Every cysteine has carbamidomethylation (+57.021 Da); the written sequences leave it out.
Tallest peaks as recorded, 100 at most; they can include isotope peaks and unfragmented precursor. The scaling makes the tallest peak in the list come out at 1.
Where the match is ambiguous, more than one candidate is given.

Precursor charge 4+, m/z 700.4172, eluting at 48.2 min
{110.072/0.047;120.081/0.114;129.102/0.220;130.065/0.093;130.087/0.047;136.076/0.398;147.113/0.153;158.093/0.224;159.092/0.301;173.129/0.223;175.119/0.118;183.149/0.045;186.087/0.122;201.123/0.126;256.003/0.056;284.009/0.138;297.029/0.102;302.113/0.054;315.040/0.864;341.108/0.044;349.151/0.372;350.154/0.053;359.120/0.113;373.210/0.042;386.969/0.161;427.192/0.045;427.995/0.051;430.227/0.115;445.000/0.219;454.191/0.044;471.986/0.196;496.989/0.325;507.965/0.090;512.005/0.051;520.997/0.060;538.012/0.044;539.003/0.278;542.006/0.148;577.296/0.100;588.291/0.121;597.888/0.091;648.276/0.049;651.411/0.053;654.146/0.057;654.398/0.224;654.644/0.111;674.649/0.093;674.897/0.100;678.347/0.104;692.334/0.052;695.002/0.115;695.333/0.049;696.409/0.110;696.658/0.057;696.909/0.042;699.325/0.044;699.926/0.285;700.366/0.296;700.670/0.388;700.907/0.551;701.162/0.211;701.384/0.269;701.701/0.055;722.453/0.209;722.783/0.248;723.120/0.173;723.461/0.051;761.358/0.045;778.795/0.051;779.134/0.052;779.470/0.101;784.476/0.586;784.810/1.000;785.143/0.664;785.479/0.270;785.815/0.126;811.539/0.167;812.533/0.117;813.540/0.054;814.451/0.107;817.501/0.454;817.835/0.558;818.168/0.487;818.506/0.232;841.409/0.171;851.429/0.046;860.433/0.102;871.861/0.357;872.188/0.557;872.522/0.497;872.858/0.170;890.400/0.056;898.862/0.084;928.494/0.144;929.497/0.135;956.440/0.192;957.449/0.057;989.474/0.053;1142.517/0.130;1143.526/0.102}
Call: NAYVWTLKGRTWKPTLVILRINR [0.90]
PTMs: none; Elemental formula: C131H212N38O30; Precursor mass error: +5.9 ppm; Matched intensity: 45%; Source protein: Actin-related protein 2/3 complex subunit 1B (ARPC1B, O15143); Residues: 75-97
Explained peaks:
175.12  y(1) +R
597.89  y(10)²⁺
722.45  y(18)³⁺
784.48  y(19)³⁺ +W
817.50  y(20)³⁺ +V
871.86  y(21)³⁺ +Y
654.15  y(21)⁴⁺
186.09  b(2) +NA
349.15  b(3) +Y
158.09  a(2)
136.08  Imm-Y
159.09  Imm-W
350.15  b(3)+i
722.78  y(18)³⁺+i
723.12  y(18)³⁺+2i
723.46  y(18)³⁺+3i
784.81  y(19)³⁺+i
785.14  y(19)³⁺+2i
785.48  y(19)³⁺+3i
817.84  y(20)³⁺+i
818.17  y(20)³⁺+2i
818.51  y(20)³⁺+3i
872.19  y(21)³⁺+i
872.52  y(21)³⁺+2i
872.86  y(21)³⁺+3i

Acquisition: Origin (species): Homo sapiens. The peptides result from digestion with trypsin. Acquired with HCD fragmentation.